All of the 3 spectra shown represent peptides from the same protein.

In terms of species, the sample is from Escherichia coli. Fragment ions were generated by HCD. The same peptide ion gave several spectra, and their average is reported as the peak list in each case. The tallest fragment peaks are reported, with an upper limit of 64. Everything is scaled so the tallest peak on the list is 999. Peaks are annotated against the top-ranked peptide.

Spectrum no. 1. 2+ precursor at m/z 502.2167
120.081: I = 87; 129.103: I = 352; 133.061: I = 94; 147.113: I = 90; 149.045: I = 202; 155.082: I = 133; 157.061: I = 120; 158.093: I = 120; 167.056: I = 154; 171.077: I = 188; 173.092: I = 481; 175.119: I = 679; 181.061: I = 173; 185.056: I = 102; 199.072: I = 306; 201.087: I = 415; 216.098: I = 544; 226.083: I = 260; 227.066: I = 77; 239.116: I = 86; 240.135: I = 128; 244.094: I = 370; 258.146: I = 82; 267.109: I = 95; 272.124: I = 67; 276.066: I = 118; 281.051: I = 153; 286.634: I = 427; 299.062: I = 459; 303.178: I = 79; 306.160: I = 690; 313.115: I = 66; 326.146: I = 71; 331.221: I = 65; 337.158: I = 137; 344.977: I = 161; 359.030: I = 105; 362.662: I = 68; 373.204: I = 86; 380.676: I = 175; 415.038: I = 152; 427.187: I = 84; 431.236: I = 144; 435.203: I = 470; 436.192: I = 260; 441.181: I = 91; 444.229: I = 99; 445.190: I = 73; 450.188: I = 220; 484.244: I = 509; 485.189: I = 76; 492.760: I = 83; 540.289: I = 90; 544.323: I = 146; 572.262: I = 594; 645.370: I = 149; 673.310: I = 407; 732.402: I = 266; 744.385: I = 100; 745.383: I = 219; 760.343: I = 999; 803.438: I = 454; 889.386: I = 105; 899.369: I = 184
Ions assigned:
- y1, 175.119
- y2, 306.160
- y3, 435.203
- y4, 572.262
- y4^2+, 286.634
- y5, 673.310
- y5^2+, 337.158
- y6, 760.343
- y6^2+, 380.676
- y7, 889.386
- b2, 244.094
- y1-NH3, 158.093
- y7-H2O^2+, 436.192
- b2-H2O, 226.083
- b2-NH3, 227.066
- b3-H2O, 313.115
- a2, 216.098
- internal TH, 239.116
- internal HE, 267.109
- internal STH, 326.146
Assignment: NESTHEMR (99%)

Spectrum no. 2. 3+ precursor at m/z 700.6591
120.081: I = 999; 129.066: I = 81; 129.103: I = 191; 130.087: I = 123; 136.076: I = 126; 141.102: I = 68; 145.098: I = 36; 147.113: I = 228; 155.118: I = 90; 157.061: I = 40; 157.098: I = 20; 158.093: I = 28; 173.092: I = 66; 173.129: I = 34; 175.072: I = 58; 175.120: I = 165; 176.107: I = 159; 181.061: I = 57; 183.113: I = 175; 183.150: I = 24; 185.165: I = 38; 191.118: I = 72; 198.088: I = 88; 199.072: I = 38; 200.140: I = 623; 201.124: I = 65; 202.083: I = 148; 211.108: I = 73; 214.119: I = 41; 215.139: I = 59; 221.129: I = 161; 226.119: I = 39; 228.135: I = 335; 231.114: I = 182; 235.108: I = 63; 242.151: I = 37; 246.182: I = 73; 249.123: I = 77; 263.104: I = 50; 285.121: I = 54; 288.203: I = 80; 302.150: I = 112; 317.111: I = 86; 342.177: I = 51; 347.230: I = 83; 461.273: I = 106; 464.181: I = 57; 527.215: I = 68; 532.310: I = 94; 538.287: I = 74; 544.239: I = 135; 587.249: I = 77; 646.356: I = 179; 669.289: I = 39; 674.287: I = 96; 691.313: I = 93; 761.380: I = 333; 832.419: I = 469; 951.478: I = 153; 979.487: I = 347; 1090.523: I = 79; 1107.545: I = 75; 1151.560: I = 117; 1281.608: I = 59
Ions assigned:
- y1, 147.113
- y2, 246.182
- y3, 347.230
- y4, 461.273
- y5, 532.310
- y6, 646.356
- y7, 761.380
- y8, 832.419
- y9, 979.487
- y10, 1107.545
- y12, 1281.608
- b2, 228.135
- b3, 342.177
- b5, 544.239
- y1-H2O, 129.103
- y1-NH3, 130.087
- y10-NH3, 1090.523
- b2-NH3, 211.108
- b5-NH3, 527.215
- a2, 200.140
- internal SS-H2O, 157.061
- internal TV-CO, 173.129
- internal SS, 175.072
- internal TV-H2O, 183.113
- internal TV, 201.124
- internal NS, 202.083
- internal DF-CO, 235.108
- internal DF, 263.104
- internal NSD, 317.111
- internal NSDF, 464.181
- F immonium, 120.081
Assignment: NLNSDFQSSQFADNANTVK (99%)

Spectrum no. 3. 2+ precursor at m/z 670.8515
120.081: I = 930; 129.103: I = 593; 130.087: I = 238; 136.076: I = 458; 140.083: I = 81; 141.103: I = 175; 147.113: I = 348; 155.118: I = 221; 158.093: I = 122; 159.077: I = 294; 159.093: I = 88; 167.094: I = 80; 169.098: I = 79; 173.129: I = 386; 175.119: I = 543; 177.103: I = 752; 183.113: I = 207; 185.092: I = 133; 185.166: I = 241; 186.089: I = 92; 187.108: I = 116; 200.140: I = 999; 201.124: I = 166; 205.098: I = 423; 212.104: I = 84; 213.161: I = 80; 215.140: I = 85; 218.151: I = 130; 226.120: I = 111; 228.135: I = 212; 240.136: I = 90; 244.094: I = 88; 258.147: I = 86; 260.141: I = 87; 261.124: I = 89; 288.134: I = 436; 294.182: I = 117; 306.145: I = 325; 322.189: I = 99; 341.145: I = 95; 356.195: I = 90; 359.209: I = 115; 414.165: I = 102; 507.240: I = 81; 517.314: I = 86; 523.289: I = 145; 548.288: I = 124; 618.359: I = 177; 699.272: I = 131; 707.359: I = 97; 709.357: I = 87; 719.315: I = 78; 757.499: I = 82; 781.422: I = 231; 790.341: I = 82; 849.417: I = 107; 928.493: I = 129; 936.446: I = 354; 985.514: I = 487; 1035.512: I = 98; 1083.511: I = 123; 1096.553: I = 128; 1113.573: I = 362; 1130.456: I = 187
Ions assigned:
- y1, 175.119
- y4, 517.314
- y5, 618.359
- y6, 781.422
- y7, 928.493
- y8, 985.514
- y9, 1113.573
- b2, 228.135
- b3, 356.195
- y1-NH3, 158.093
- y9-NH3, 1096.553
- y9-H2O^2+, 548.288
- a2, 200.140
- F immonium, 120.081
- Y immonium, 136.076
Assignment: NIQGFYTQTLR (99%)

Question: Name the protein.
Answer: Fe(3+) dicitrate transport protein FecA (fecA, P13036).

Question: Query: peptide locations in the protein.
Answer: NIQGFYTQTLR (388-398), NESTHEMR (445-452), NLNSDFQSSQFADNANTVK (683-701).

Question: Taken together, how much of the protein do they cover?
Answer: The covered part amounts to 38 of 774 residues (5%).